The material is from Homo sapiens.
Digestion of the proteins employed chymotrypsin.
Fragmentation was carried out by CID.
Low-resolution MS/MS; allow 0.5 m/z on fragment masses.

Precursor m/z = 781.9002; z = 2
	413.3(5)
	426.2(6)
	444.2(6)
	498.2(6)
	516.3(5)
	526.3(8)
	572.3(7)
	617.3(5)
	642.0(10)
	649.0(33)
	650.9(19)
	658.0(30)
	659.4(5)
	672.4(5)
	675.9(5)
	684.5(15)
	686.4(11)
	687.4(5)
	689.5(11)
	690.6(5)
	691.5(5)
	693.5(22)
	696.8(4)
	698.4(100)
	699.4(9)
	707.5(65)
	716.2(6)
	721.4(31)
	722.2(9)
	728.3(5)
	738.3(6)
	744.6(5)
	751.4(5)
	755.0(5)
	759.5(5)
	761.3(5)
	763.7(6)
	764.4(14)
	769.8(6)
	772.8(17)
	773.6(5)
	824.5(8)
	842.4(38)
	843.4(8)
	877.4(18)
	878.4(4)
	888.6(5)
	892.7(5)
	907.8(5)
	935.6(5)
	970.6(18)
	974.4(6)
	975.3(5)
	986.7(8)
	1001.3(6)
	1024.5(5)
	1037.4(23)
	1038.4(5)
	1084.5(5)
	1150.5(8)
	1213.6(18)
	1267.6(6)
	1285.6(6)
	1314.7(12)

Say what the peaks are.
721.4 is y7, 877.4 is y9, 1037.4 is y10, 1150.5 is y11, 413.3 is b4, 526.3 is b5, 686.4 is b6, 842.4 is b8, 970.6 is b9, 1084.5 is b11, 1213.6 is b12, 1314.7 is b13, 658.0 is b13++, 707.5 is b14++, 824.5 is b8-H2O, 649.0 is b13-H2O++, 698.4 is b14-H2O++, 772.8 is precursor-H2O++, 687.4 is b6 iso1, 722.2 is y7 iso1, 843.4 is b8 iso1, 878.4 is y9 iso1, 1038.4 is y10 iso1

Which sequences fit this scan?
GLLEIC[Carbamidomethyl]GVKGGETVM (firm)